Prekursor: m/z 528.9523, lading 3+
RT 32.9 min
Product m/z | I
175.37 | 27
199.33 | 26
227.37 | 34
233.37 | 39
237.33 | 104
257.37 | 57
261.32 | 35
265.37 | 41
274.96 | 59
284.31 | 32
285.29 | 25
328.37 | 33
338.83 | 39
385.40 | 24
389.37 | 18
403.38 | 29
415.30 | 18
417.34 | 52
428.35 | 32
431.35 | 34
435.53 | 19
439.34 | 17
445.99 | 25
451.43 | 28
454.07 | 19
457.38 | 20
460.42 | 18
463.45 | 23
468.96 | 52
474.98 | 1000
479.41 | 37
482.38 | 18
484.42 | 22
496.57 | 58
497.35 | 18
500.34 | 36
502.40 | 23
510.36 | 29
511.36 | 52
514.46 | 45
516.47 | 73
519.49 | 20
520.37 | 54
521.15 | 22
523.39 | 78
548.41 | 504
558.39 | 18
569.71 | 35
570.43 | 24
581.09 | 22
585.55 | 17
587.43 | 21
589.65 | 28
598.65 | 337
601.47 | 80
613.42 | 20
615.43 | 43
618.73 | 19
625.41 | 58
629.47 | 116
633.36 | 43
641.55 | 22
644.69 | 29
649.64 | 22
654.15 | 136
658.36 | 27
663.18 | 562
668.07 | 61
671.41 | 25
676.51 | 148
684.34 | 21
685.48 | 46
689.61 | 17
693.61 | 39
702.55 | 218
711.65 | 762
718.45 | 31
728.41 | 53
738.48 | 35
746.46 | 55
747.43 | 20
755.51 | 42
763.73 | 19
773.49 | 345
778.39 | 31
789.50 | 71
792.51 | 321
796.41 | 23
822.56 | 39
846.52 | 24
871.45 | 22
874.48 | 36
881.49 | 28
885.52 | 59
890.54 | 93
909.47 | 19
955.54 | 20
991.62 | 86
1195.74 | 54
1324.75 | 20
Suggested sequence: YPEGFTTLKPYLR (near certain, 99%)
Elemental formula: C76H113N17O20 | Theoretical neutral mass: 1583.8348 Da | Mass error: +0.2 ppm | Intensity explained: 54% | Bond coverage: 9 of 12 | Precursor neutral mass: 1583.835 Da | Order not shown by the fragments: G4-F5, Y11-R13
Peak annotations:
  445.99 y7 2+
  451.43 y3
  474.98 y12 3+
  548.41 y4
  598.65 y10 2+
  654.15 y11-H2O 2+
  663.18 y11 2+
  676.51 y5
  702.55 y12-H2O 2+
  711.65 y12 2+
  778.39 b7-H2O
  789.50 y6
  796.41 b7
  890.54 y7
  909.47 b8
  991.62 y8
  1195.74 y10
  1324.75 y11

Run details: Conditions of this sample: run type: fraction series; organism: Candidatus Nanohaloarchaeum antarcticus with Halorubrum lacusprofundi (enrichment co-culture); material: cells (whole cell protein extract); extract: SDS-PAGE gel slice, in-gel trypsin digest; fraction: gel slice below 52 kDa. The peptides result from digestion with trypsin. Data acquired on Orbitrap Fusion Lumos. The fragment scans are low resolution (about ±0.5 m/z).